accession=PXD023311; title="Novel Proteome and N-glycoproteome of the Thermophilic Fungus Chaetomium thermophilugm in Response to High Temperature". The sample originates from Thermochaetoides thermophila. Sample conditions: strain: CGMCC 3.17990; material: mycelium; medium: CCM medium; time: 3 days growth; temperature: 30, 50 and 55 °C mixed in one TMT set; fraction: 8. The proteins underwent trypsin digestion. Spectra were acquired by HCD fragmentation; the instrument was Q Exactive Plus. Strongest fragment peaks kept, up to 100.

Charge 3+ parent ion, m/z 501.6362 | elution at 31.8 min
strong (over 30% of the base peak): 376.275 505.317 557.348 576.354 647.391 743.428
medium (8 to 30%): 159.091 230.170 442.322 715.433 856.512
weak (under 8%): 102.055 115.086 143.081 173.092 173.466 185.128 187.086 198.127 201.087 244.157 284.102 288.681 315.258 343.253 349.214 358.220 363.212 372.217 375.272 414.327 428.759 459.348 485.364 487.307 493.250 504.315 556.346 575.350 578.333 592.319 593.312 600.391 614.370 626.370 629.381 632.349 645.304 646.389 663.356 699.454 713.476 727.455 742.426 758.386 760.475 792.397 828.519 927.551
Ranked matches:
* (tmt)-LVDWIAAEK(tmt) (prob. 99%)
Modified residues: a TMT 6/10/11-plex tag on the N-terminus and a TMT 6/10/11-plex tag on K9
Molecular formula: C65[13C]8H117N13[15N]2O18
Share of listed intensity explained: 87%
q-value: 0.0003
Protein match: Putative pyridoxal phosphate binding protein (CTHT_0003130, G0RZJ0)
Residues: 294-302
Protein's organism: Chaetomium thermophilum
Stretches of unproven order: none
Peak labels: 102.055 = imm E, 115.086 = internal AA-CO, 143.081 = internal AA, 159.091 = imm W, 173.092 = internal AE-CO, 185.128 = internal IA, 201.087 = internal AE, 230.170 = intact tag, 244.157 = y2-H2O++, 288.681 = y3++, 315.258 = a1, 343.253 = b1, 376.275 = y1, 414.327 = a2, 442.322 = b2, 487.307 = y2-H2O, 505.317 = y2, 557.348 = b3, 576.354 = y3, 629.381 = y4-H2O, 647.391 = y4, 715.433 = a4, 743.428 = b4, 760.475 = y5, 828.519 = a5, 856.512 = b5, 927.551 = b6